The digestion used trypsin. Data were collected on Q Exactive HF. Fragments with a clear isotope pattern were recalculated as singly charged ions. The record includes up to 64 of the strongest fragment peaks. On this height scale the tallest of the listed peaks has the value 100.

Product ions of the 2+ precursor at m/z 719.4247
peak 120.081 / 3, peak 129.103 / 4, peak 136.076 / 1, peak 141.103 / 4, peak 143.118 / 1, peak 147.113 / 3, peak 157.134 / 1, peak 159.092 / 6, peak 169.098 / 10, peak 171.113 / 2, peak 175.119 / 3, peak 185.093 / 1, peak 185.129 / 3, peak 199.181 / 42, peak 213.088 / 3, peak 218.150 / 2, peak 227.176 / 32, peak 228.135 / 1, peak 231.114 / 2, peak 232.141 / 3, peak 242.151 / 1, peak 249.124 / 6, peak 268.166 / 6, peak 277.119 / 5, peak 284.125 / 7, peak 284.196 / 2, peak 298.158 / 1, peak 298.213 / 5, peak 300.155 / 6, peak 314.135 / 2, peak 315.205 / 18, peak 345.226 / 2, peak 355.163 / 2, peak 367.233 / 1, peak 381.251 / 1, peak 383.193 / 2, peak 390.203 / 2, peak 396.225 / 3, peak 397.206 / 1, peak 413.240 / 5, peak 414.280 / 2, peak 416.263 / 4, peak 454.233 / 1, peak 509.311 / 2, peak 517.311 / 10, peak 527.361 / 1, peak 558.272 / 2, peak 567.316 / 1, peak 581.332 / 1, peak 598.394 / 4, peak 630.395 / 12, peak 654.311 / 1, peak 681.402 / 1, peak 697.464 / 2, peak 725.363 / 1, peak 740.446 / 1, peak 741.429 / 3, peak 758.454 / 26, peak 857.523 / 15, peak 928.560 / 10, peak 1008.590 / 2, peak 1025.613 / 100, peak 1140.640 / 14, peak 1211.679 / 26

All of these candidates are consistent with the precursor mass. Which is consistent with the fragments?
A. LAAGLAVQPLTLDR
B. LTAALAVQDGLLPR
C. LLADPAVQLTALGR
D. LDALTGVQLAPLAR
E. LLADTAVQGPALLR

Answer: C, LLADPAVQLTALGR. b and y ions that find a matching peak: 2 for A, 1 for B, 16 for C, 4 for D and 7 for E.

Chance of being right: 0.99
Labelled peaks: 175.119 [y1+ +R], 232.141 [y2+ +G], 345.226 [y3+ +L], 416.263 [y4+ +A], 517.311 [y5+ +T], 630.395 [y6+ +L], 758.454 [y7+ +Q], 857.523 [y8+ +V], 928.560 [y9+ +A], 1025.613 [y10+ +P], 1140.640 [y11+ +D], 1211.679 [y12+ +A], 227.176 [b2+ +LL], 298.213 [b3+ +A], 413.240 [b4+ +D], 581.332 [b6+ +PA], 740.446 [y7-H2O+], 741.429 [y7-NH3+], 1008.590 [y10-NH3+], 199.181 [a2+], 141.103 [internal PA-CO], 143.118 [internal AV-CO], 157.134 [internal LA-CO], 169.098 [internal PA], 171.113 [internal AV], 185.093 [internal DP-CO], 185.129 [internal LA], 213.088 [internal DP], 228.135 [internal VQ], 242.151 [internal QL], 268.166 [internal PAV], 284.125 [internal ADP], 300.155 [internal LAD], 355.163 [internal ADPA], 383.193 [internal DPAV], 396.225 [internal PAVQ], 397.206 [internal LADP], 509.311 [internal PAVQL]